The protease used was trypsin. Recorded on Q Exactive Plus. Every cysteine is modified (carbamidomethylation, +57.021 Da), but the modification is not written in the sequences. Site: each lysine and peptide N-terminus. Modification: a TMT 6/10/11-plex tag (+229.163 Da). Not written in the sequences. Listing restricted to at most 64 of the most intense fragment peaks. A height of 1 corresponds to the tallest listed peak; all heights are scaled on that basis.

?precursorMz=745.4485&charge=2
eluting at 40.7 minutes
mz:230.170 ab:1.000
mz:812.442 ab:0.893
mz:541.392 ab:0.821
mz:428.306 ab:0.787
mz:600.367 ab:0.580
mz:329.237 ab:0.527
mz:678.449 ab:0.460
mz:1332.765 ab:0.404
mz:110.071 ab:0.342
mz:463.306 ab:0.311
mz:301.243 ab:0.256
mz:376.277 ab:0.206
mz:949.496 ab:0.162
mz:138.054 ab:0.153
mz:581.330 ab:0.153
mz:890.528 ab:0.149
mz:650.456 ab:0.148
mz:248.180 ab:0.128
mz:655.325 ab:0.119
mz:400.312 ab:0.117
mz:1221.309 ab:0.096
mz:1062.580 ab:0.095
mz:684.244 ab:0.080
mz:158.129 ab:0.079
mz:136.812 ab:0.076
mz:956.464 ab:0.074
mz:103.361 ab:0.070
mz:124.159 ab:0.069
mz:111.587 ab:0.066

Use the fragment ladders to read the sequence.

The precursor, m/z 745.4485 with charge state 2+, has neutral mass 1488.882 Da.

y series read C-terminus first; origin at water plus a proton (19.018):
y1 376.277: +357.259 = K(+229.16)
y2 463.306: +87.029 = S
y3 600.367: +137.061 = H
y5 812.442: +212.075 = a gap that fits D + P (order open)
y6 949.496: +137.054 = H
y7 1062.580: +113.084 = L/I
Mass difference, last y ion to MH+: 427.31 = maybe V + V, after taking off the terminal +229.16

b ladder, read from the N-terminal end, beginning with a proton (1.007):
b1 329.237: +328.230 = V with the terminal +229.16
b2 428.306: +99.069 = V
b3 541.392: +113.086 = L/I
b4 678.449: +137.057 = H
b6 890.528: +212.079 = a gap that fits D + P (order open)
Final b -> MH+ less water: 581.35 = a gap, not read here

That gives VVLH{212.079}HSK; these steps do not settle the rest. L is written for L/I.

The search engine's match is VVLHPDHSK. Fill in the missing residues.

212.079 Da is PD, whose residues add up to 212.080.
The peptide's calculated mass is 1488.882 Da.

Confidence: secure, 99%
Marked peaks: 110.071 = imm H | 230.170 = intact tag | 301.243 = a1 | 329.237 = b1 | 376.277 = y1 | 400.312 = a2 | 428.306 = b2 | 463.306 = y2 | 541.392 = b3 | 581.330 = y8 2+ | 600.367 = y3 | 650.456 = a4 | 678.449 = b4 | 812.442 = y5 | 890.528 = b6 | 949.496 = y6 | 1062.580 = y7